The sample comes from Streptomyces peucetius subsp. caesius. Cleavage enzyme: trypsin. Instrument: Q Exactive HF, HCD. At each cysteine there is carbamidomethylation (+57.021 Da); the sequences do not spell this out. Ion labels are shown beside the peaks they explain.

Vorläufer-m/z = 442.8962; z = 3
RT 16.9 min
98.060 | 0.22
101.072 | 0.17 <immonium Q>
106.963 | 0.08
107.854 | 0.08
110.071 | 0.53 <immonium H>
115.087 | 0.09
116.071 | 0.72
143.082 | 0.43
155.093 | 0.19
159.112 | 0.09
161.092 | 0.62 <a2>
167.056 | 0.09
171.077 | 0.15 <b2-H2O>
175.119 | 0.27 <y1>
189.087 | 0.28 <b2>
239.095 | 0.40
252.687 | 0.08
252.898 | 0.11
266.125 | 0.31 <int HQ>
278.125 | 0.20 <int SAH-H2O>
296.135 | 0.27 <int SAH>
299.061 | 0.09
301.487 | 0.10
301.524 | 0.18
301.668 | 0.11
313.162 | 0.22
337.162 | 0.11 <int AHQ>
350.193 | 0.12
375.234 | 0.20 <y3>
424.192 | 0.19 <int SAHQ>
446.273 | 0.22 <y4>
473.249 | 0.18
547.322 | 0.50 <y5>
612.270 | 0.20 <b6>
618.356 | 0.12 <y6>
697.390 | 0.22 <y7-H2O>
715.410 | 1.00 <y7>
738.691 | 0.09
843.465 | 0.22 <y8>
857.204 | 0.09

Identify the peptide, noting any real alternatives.
STSAHQPATATVR, very high